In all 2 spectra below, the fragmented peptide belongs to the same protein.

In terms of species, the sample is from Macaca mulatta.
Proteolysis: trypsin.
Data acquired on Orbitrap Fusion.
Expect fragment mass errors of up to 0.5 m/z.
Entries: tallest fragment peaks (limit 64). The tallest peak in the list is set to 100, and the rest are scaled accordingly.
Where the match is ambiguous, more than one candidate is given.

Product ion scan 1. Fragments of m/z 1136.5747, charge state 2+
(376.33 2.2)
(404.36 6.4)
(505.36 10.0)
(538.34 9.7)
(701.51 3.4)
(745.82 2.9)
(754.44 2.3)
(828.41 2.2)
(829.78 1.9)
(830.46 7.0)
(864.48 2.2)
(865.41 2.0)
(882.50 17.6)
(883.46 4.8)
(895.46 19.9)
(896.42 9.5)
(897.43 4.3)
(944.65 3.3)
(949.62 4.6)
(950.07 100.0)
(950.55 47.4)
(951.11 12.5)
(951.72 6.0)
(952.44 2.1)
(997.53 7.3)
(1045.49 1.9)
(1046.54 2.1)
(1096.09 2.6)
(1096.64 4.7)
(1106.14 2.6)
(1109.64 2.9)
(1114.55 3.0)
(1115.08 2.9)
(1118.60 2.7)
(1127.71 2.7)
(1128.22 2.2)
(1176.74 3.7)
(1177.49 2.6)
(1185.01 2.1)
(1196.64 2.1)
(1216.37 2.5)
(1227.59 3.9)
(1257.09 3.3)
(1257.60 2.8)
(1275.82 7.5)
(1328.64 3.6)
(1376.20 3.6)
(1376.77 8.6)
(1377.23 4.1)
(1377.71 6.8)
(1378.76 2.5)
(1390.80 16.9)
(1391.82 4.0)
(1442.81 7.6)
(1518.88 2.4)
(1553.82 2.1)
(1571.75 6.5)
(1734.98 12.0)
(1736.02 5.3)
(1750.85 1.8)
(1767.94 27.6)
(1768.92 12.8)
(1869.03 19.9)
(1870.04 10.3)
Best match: [TMTpro]-VTPVENTMVDQTDYSIR
Reliability: high, 99%
Peak identities: 376.33 [a1], 404.36 [b1], 505.36 [b2], 538.34 [y4], 701.51 [b4], 754.44 [y6], 830.46 [b5], 864.48 [y7-H2O], 882.50 [y7], 883.46 [y7 iso1], 944.65 [b6], 997.53 [y8], 1096.64 [y9], 1127.71 [precursor-H2O++], 1176.74 [b8], 1227.59 [y10], 1275.82 [b9], 1328.64 [y11], 1390.80 [b10], 1391.82 [b10 iso1], 1442.81 [y12], 1518.88 [b11], 1553.82 [y13-H2O], 1571.75 [y13], 1734.98 [b13], 1736.02 [b13 iso1], 1750.85 [y15-NH3], 1767.94 [y15], 1768.92 [y15 iso1], 1869.03 [y16], 1870.04 [y16 iso1]

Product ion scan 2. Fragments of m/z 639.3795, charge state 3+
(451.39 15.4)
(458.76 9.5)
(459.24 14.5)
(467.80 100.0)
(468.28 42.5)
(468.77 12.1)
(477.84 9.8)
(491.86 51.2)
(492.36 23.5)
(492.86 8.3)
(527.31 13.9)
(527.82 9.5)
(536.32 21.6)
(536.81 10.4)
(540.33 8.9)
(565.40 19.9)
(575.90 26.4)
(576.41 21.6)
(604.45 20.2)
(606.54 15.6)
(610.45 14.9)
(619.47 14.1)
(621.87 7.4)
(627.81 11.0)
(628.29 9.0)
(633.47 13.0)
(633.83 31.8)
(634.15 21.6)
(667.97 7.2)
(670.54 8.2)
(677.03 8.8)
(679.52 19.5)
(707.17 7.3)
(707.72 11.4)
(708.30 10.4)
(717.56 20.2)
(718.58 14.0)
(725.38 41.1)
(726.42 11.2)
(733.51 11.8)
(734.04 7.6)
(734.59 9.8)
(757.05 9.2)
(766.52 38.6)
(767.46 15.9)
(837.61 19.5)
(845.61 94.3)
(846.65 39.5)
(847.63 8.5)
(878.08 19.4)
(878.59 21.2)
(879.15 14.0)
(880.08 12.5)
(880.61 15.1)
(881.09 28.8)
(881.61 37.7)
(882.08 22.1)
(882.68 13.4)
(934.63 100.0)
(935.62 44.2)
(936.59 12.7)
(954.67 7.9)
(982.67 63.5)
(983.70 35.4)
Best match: [TMTpro]-VSILQHPASNNK[TMTpro]
Reliability: high, 99%
Peak identities: 451.39 [y1], 467.80 [y6++], 491.86 [b6++], 536.32 [y7++], 540.33 [b7++], 565.40 [y2], 575.90 [b8++], 604.45 [b3], 619.47 [b9++], 633.83 [precursor-H2O+++], 679.52 [y3], 717.56 [b4], 733.51 [b11++], 757.05 [y11++], 766.52 [y4], 767.46 [y4 iso1], 837.61 [y5], 845.61 [b5], 846.65 [b5 iso1], 934.63 [y6], 935.62 [y6 iso1], 954.67 [a6], 982.67 [b6], 983.70 [b6 iso1]

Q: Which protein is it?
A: Ig-like domain-containing protein (LOC717432, A0A5F8A179).

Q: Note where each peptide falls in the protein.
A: VTPVENTMVDQTDYSIR (87-103), VSILQHPASNNK (366-377).

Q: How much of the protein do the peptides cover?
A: The covered part amounts to 29 of 467 residues (6%).